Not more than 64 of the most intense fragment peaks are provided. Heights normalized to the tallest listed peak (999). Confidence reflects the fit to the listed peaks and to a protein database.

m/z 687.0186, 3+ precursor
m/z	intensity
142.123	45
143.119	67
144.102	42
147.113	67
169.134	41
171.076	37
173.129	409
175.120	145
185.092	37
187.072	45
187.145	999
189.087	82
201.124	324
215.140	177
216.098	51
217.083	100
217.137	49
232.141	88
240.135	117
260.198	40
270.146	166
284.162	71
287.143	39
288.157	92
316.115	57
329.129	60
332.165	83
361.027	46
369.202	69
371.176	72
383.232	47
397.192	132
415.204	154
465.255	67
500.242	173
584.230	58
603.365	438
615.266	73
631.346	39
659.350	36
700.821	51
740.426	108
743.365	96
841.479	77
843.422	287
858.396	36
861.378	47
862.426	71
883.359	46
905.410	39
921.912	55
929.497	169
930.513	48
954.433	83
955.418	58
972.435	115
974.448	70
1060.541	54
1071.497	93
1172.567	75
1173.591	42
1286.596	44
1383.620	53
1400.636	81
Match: SEEKKGMDAELTHPAIFR (prob. 0.90)
PTMs: none
Molecular formula: C89H143N25O29S
Calculated mass: 2058.0204 Da
Mass error: +6.6 ppm
Bond coverage: 6 of 17
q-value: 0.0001
Taxon: Kuenenia stuttgartiensis
Peaks accounted for: 175.120 [y(1)] | 189.087 [a(2)] | 217.083 [b(2)] | 603.365 [y(5)] | 740.426 [y(6)] | 841.479 [y(7)] | 905.410 [b(8)]

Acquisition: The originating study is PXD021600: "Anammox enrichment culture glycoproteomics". Organisms in this study: Candidatus Kuenenia stuttgartensis and Candidatus Brocadia sapporoensis. Conditions of this sample: material: enrichment culture biomass. Protease used: trypsin. Acquired on Q Exactive with HCD.